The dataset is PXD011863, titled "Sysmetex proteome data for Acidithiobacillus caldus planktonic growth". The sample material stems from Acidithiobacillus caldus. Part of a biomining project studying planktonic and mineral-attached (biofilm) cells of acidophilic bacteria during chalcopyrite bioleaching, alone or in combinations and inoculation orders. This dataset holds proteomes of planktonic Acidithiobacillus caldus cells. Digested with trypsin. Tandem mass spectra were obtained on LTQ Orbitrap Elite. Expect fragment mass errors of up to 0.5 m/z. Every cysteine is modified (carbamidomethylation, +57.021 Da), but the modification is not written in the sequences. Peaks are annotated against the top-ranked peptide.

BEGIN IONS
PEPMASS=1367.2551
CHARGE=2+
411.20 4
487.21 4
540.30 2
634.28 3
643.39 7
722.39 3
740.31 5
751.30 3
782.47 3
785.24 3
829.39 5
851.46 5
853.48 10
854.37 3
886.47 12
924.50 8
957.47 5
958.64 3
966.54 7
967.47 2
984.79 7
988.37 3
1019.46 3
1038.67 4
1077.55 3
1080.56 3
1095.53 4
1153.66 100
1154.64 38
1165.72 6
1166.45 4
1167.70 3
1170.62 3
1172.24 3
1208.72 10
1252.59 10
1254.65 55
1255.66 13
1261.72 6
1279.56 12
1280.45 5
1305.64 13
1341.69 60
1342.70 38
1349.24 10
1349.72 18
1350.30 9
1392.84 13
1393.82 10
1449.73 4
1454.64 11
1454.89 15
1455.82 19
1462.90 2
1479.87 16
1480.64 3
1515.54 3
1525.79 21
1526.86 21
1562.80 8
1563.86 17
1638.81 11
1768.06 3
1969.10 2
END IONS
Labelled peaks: 487.21 (y4), 643.39 (y6), 829.39 (y8), 886.47 (y9), 957.47 (y10), 1153.66 (y12), 1254.65 (y13), 1341.69 (y14), 1454.89 (y15), 1525.79 (y16), 1638.81 (y17), 1768.06 (y18), 853.48 (b8), 966.54 (b9), 1095.53 (b10), 1208.72 (b11), 1279.56 (b12), 1392.84 (b13), 1479.87 (b14), 1038.67 (y11-H2O), 1077.55 (b10-H2O), 1261.72 (b12-H2O), 1562.80 (b15-H2O), 1563.86 (b15-NH3), 854.37 (b8 iso1), 958.64 (y10 iso1), 967.47 (b9 iso1), 1154.64 (y12 iso1), 1255.66 (y13 iso1), 1280.45 (b12 iso1), 1342.70 (y14 iso1), 1393.82 (b13 iso1), 1526.86 (y16 iso1)
Shortlist:
  ELLPVVDSLELALSTPVAGGEGVAQLR [99%]
Mods: none; Molecular formula: C121H205N31O40; Theoretical neutral mass: 2732.4960 Da; Mass error: -0.1 ppm; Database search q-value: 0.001; Observed mass: 2732.496 Da; Order not fixed by the main ion series: E1-S8, P16-V17, G20-E21, G22-V23, A24-R27